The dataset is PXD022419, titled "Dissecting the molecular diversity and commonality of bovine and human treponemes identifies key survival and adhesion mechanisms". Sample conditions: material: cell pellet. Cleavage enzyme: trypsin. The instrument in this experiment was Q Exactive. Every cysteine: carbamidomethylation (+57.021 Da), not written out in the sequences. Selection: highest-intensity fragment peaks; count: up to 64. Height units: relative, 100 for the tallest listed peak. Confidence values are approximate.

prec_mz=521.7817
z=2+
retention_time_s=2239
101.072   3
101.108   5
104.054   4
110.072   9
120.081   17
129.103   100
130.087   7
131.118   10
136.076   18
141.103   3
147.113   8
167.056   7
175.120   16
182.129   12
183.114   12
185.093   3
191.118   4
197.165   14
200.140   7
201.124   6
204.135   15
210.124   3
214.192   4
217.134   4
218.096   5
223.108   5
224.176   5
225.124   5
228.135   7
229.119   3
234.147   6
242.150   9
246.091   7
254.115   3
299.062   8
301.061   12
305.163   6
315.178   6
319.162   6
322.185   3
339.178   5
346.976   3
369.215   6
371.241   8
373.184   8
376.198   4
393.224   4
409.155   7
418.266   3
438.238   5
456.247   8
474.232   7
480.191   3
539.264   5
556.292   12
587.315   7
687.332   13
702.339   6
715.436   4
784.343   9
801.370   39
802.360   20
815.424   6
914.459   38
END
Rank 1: KINMYAFR [99%]
Modifications: none
Molecular formula: C48H75N13O11S
Error: +5.6 ppm
Backbone bonds with an ion: 7 of 7
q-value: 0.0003
Protein: Leucine-rich repeat domain-containing protein (FUT82_03380, A0A0B7GWD2)
Residues: 161-168
Measured neutral mass: 1041.549 Da
Ions assigned: 101.11 -> a1, 104.05 -> imm M, 120.08 -> imm F, 136.08 -> imm Y, 175.12 -> y1, 214.19 -> a2, 224.18 -> b2-H2O, 305.16 -> y2-NH3, 322.19 -> y2, 376.20 -> y3-NH3, 393.22 -> y3, 409.16 -> int NMY, 480.19 -> int NMYA, 539.26 -> y4-NH3, 556.29 -> y4, 687.33 -> y5, 784.34 -> y6-NH3, 801.37 -> y6, 914.46 -> y7